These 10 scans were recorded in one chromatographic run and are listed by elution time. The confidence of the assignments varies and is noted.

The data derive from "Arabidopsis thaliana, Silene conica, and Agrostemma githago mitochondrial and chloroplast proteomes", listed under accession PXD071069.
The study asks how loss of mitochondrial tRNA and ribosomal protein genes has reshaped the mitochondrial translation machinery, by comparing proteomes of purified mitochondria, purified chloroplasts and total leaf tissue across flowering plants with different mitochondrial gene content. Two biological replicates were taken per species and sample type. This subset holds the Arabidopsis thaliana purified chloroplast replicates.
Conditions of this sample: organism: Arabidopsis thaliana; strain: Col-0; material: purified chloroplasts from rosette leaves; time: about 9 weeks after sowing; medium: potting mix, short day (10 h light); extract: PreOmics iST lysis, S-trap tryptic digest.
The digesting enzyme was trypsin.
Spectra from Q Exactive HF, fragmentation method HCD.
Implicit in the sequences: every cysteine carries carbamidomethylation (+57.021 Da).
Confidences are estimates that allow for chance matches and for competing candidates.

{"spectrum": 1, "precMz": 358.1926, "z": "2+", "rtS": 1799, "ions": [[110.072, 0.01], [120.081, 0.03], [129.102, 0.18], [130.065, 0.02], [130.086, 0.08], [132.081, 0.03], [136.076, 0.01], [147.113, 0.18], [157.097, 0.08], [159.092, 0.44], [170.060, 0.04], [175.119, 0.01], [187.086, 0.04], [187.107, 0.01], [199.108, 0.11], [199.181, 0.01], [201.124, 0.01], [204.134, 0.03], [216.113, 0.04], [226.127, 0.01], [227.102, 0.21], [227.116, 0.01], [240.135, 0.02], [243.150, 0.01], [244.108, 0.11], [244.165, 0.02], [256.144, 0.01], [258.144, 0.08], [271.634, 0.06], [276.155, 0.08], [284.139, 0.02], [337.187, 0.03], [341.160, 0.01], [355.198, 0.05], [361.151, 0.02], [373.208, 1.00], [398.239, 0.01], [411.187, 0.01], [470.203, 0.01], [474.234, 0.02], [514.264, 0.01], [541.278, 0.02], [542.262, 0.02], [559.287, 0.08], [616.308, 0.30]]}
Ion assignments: [(175.119, "y1 +R"), (616.308, "y6"), (201.124, "b2 +VT"), (258.144, "b3 +G"), (240.135, "b3-H2O")]
Best match: VTGDPAR (30%); alternatively PENGLGK as its M+1 isotope (5%)
The evidence is split between these peptides.

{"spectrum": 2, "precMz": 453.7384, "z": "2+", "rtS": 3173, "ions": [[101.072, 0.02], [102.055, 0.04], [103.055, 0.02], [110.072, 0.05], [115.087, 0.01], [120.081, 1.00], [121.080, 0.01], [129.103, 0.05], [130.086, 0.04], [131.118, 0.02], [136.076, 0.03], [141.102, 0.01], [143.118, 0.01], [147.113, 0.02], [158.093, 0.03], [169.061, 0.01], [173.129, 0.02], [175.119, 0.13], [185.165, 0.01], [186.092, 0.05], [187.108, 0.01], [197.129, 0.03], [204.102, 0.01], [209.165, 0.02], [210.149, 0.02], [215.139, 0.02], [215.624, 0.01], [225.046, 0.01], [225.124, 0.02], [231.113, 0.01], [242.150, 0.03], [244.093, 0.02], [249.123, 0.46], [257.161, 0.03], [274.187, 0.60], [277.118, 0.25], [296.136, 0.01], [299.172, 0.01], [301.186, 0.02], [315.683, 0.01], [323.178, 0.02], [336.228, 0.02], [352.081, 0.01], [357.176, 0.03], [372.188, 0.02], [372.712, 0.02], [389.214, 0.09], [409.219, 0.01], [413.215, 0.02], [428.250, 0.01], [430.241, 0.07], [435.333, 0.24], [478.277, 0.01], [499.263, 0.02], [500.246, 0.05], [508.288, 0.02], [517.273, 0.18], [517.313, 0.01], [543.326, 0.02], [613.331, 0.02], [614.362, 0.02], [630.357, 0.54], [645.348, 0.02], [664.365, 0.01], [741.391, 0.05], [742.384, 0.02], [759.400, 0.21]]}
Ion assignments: [(175.119, "y1 +R"), (274.187, "y2 +V"), (389.214, "y3 +D"), (517.273, "y4 +Q"), (630.357, "y5 +L"), (315.683, "y5++"), (759.400, "y6 +E"), (277.118, "b2 +FE"), (158.093, "y1-NH3"), (257.161, "y2-NH3"), (499.263, "y4-H2O"), (613.331, "y5-NH3"), (741.391, "y6-H2O"), (372.188, "b3-H2O"), (500.246, "b4-H2O"), (249.123, "a2"), (242.150, "int(LQ)"), (244.093, "int(QD)"), (357.176, "int(LQD)"), (101.072, "immonium Q"), (102.055, "immonium E"), (120.081, "immonium F")]
Best match: FELQDVR (95%)
Calculated mass: 905.4607 Da | Intensity explained: 77%

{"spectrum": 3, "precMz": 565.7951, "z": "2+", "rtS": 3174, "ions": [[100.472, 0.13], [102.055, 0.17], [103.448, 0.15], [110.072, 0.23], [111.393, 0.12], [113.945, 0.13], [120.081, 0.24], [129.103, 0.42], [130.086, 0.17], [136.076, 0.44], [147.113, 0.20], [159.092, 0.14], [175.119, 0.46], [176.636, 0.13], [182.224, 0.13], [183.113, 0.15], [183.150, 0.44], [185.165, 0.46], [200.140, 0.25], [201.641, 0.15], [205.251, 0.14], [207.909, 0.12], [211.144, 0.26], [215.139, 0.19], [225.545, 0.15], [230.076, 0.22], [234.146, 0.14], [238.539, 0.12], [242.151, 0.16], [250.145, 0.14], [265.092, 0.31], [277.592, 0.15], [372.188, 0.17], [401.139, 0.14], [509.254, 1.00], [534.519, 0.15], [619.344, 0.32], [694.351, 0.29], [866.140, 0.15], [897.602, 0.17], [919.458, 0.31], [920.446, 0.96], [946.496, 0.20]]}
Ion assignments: [(147.113, "y1 +K"), (234.146, "y2 +S"), (694.351, "y6"), (920.446, "y8 +PE"), (509.254, "y9++ +P"), (211.144, "b2 +IP"), (129.103, "y1-H2O"), (130.086, "y1-NH3"), (183.150, "a2"), (102.055, "immonium E")]
Best match: IPPEIM[Oxidation]AESK (30%)

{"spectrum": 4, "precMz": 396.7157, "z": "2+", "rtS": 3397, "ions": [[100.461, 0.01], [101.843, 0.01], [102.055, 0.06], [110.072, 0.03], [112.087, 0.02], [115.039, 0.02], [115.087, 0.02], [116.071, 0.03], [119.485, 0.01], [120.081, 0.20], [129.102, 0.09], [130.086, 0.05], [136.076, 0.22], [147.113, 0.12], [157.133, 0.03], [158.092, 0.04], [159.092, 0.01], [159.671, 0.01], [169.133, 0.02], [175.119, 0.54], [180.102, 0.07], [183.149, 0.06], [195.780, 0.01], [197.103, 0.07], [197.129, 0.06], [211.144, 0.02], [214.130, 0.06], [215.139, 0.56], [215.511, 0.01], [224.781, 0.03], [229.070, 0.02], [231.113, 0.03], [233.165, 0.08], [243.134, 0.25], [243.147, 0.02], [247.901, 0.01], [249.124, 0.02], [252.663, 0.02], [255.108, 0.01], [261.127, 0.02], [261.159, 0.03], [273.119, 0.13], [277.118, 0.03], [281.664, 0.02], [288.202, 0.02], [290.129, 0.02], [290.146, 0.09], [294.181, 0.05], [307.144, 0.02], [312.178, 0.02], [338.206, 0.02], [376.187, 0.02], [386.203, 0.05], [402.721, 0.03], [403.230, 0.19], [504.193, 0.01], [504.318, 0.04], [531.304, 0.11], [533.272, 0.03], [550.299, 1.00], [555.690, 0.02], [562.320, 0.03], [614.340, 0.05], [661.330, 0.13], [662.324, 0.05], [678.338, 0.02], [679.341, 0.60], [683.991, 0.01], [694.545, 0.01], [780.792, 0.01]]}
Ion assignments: no assignments
Best match: unknown

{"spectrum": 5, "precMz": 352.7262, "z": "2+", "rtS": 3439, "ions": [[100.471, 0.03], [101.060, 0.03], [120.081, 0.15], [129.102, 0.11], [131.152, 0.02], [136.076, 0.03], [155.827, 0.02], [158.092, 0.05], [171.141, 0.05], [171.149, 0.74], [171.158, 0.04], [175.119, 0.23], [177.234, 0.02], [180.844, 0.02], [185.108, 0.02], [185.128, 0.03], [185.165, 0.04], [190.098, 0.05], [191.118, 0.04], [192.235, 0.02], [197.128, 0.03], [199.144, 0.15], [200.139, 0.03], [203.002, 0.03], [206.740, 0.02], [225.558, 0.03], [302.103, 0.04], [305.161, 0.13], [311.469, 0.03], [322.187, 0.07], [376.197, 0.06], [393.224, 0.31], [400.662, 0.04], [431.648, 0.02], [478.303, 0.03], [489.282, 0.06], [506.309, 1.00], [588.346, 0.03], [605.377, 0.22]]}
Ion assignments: no assignments
Best match: not identified

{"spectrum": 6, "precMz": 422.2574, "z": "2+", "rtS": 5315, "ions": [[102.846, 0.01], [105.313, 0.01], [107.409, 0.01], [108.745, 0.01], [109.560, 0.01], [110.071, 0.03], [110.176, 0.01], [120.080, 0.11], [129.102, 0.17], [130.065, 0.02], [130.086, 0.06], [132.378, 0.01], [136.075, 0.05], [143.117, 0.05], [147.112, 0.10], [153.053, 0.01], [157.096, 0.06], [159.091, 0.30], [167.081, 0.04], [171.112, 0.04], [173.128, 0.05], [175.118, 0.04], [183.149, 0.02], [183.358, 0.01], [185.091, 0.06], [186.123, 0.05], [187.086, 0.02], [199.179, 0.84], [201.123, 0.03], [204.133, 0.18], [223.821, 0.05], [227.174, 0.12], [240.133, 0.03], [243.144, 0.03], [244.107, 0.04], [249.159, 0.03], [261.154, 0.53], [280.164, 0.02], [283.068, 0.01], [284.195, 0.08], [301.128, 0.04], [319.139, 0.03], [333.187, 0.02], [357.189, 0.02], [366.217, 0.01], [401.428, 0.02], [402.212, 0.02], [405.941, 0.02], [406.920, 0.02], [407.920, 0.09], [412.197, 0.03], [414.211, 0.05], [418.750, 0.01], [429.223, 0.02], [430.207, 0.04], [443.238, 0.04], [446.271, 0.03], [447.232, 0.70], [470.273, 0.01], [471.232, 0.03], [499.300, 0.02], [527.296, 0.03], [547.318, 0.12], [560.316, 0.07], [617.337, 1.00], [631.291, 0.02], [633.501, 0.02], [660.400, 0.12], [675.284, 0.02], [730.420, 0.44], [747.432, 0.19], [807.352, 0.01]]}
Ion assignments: [(147.112, "y1 +K"), (446.271, "y3 +WI"), (560.316, "y4 +N"), (617.337, "y5 +G"), (730.420, "y6 +L"), (227.174, "b2 +LL"), (284.195, "b3 +G"), (129.102, "y1-H2O"), (130.086, "y1-NH3"), (199.179, "a2"), (143.117, "int(LG-CO)"), (171.112, "int(LG)"), (301.128, "int(NW)"), (414.211, "int(NWI)"), (471.232, "int(LGNW)"), (159.091, "immonium W")]
Best match: LLGNWIK (70%)

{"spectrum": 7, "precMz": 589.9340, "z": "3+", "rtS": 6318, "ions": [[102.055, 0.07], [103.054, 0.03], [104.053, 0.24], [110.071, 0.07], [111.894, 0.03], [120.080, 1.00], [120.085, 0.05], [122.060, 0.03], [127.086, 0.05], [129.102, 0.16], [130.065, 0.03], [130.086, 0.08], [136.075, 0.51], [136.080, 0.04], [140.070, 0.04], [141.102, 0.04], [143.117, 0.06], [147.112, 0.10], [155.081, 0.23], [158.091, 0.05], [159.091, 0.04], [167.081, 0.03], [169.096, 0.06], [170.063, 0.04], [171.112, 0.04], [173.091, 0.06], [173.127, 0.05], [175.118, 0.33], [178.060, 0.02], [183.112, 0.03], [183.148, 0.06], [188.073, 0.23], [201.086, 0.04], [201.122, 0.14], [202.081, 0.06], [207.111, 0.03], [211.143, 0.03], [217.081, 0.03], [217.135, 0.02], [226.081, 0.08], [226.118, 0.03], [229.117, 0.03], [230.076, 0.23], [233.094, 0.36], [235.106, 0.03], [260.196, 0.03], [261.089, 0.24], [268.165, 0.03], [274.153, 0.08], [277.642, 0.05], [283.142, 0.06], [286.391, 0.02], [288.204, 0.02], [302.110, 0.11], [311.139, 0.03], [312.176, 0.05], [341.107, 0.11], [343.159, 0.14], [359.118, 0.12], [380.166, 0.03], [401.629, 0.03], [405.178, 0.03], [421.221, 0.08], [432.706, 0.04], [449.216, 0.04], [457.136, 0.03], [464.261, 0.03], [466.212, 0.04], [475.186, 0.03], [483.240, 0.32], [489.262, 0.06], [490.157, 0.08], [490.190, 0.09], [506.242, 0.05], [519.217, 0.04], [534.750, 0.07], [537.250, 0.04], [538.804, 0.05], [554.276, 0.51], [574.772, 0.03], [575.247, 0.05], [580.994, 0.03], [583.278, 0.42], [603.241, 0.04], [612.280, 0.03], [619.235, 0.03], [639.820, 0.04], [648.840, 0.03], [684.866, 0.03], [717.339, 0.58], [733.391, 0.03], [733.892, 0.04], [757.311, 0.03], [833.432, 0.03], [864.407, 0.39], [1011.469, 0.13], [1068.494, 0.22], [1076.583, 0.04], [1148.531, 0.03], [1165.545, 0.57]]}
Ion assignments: [(175.118, "y1 +R"), (312.176, "y2 +H"), (483.240, "y4 +GN"), (554.276, "y5 +A"), (277.642, "y5++"), (717.339, "y6 +Y"), (864.407, "y7 +F"), (432.706, "y7++"), (1011.469, "y8 +F"), (506.242, "y8++"), (1068.494, "y9 +G"), (534.750, "y9++"), (1165.545, "y10 +P"), (583.278, "y10++"), (639.820, "y11++ +L"), (261.089, "b2 +ME"), (490.157, "b4 +ND"), (603.241, "b5 +L"), (757.311, "b7 +PG"), (158.091, "y1-NH3"), (466.212, "y4-NH3"), (537.250, "y5-NH3"), (1148.531, "y10-NH3"), (233.094, "a2"), (575.247, "a5"), (127.086, "int(PG-CO)"), (155.081, "int(PG)"), (183.148, "int(LP-CO)"), (201.122, "int(DL-CO)"), (202.081, "int(ND-CO)"), (207.111, "int(YA-CO)"), (211.143, "int(LP)"), (229.117, "int(DL)"), (230.076, "int(ND)"), (235.106, "int(YA)"), (268.165, "int(LPG)"), (283.142, "int(FY-CO)"), (311.139, "int(FY)"), (341.107, "int(END-H2O)"), (343.159, "int(NDL)"), (359.118, "int(END)"), (380.166, "int(AGNH)"), (449.216, "int(PGFF)"), (612.280, "int(PGFFY)"), (102.055, "immonium E"), (104.053, "immonium M"), (110.071, "immonium H"), (120.080, "immonium F"), (136.075, "immonium Y")]
Best match: MENDLPGFFYAGNHR (99%)
Calculated mass: 1766.7835 Da | Intensity explained: 76%

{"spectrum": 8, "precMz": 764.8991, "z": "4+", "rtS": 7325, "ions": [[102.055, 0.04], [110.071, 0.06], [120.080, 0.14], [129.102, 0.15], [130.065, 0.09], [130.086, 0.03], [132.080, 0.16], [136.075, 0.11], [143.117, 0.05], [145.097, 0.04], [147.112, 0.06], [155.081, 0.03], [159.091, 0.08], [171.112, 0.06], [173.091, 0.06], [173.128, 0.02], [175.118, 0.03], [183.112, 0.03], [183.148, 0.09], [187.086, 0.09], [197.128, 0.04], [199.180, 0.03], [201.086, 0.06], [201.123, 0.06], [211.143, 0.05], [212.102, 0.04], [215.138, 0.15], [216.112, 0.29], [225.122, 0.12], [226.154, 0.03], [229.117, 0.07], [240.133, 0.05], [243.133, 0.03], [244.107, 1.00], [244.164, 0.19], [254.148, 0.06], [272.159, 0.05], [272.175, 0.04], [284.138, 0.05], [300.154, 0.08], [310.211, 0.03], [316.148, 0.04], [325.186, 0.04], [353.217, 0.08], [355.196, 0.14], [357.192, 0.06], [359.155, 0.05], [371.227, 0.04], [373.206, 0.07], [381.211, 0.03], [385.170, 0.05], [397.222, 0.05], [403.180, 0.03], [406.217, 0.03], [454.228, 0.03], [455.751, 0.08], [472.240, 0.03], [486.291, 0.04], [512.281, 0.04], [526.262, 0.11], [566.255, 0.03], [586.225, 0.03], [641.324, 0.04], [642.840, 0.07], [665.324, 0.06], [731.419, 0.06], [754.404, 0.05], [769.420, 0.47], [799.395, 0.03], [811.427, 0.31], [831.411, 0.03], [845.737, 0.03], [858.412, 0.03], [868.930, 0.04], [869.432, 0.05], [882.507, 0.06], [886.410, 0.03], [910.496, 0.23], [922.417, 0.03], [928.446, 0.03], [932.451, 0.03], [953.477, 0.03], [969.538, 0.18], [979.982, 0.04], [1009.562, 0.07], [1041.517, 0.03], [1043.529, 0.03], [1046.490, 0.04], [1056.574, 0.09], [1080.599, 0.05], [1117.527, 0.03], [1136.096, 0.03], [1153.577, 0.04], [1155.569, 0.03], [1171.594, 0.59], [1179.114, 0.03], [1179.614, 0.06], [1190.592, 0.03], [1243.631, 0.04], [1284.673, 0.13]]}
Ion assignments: [(147.112, "y1 +K"), (512.281, "y4 +HEV"), (641.324, "y5 +E"), (754.404, "y6 +I"), (811.427, "y7 +G"), (406.217, "y7++"), (910.496, "y8 +V"), (455.751, "y8++"), (1009.562, "y9 +V"), (1080.599, "y10 +A"), (868.930, "y16++"), (1043.529, "y19++ +VLH"), (1179.114, "y22++ +SAL"), (1243.631, "y23++ +E"), (171.112, "b2 +IG"), (272.159, "b3 +T"), (472.240, "b5 +AE"), (858.412, "b9"), (953.477, "b18++"), (129.102, "y1-H2O"), (130.086, "y1-NH3"), (928.446, "y17-H2O++"), (254.148, "b3-H2O"), (325.186, "b4-H2O"), (454.228, "b5-H2O"), (979.982, "b19-H2O++"), (143.117, "a2"), (244.164, "a3"), (300.154, "int(AEV)"), (316.148, "int(VES)"), (359.155, "int(GTAE)"), (371.227, "int(SALV)"), (586.225, "int(PQCAE)"), (102.055, "immonium E"), (110.071, "immonium H"), (869.432, "y16++ isotope"), (1179.614, "y22++ isotope")]
Best match: IGTAEVESALVLHPQCAEAAVVGIEHEVK (99%)
Calculated mass: 3055.5648 Da | Intensity explained: 29%

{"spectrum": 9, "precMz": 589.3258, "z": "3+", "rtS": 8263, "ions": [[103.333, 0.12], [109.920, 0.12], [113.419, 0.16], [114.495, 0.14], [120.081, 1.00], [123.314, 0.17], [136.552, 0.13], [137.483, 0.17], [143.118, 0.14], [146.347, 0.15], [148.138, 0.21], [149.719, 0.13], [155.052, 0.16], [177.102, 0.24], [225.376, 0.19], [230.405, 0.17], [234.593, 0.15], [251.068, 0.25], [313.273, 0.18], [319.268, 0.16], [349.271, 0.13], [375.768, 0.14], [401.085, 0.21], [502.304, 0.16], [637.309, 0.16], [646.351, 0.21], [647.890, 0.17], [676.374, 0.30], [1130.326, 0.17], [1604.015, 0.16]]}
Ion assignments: [(676.374, "b6")]
Best match: LSM[Oxidation]SLKSTLLGEKSQK (55%)

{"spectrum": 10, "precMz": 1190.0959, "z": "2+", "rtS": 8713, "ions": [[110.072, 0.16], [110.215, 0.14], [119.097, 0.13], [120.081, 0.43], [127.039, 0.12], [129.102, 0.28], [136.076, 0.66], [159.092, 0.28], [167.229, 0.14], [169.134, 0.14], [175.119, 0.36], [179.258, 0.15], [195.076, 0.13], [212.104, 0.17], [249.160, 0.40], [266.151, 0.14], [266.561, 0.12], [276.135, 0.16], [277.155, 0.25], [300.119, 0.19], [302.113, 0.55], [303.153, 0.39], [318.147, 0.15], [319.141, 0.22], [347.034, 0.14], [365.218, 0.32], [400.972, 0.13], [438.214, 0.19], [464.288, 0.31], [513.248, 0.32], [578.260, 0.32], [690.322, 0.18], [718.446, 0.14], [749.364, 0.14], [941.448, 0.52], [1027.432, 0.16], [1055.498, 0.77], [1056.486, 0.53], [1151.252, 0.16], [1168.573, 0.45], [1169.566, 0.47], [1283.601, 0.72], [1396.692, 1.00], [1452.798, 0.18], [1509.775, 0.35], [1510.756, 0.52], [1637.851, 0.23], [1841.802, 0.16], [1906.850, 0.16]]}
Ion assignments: [(175.119, "y1 +R"), (941.448, "y8"), (1055.498, "y9 +N"), (1168.573, "y10 +I"), (1283.601, "y11 +D"), (1396.692, "y12 +L"), (1509.775, "y13 +I"), (1637.851, "y14 +Q"), (277.155, "b2 +LY"), (690.322, "y12-NH3++"), (578.260, "b5-NH3"), (249.160, "a2"), (276.135, "int(FQ)"), (319.141, "int(FGN)"), (120.081, "immonium F"), (136.076, "immonium Y")]
Best match: LYFGNFQILDINGSTCFLTR (90%)
Calculated mass: 2378.1729 Da | Intensity explained: 49%